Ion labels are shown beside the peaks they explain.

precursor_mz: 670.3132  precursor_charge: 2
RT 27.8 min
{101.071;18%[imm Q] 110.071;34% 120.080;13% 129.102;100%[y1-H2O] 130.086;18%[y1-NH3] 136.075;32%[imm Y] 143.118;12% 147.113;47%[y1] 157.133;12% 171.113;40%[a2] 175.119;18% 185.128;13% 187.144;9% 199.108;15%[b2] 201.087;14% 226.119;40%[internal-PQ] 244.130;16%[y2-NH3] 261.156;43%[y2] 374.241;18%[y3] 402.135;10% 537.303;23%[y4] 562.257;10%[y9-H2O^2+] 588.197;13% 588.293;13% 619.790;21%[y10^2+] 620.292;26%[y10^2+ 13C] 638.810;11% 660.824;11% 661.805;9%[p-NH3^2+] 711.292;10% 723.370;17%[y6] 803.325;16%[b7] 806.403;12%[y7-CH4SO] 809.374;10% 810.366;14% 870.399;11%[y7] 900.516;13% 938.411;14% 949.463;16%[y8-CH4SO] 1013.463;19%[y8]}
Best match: TPQE[+14.0157]M[+15.9949]ADYLNK
ID confidence: 0.90
Modified residues: methylation on E4 and oxidation on M5
Mass error: -0.5 ppm
Bonds covered: 9 of 10
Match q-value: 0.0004
Order not fixed by the main ion series: A6-D7

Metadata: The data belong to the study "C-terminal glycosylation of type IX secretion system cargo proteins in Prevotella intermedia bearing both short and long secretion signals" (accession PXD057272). The origin of the sample is Prevotella intermedia ATCC 25611 = DSM 20706. Experimental condition: strain: ATCC 25611; medium: brain-heart infusion and tryptic soy broth with hemin, vitamin K and cysteine; time: 24 h growth. Proteolysis: trypsin. Which instrument? Orbitrap Fusion Lumos.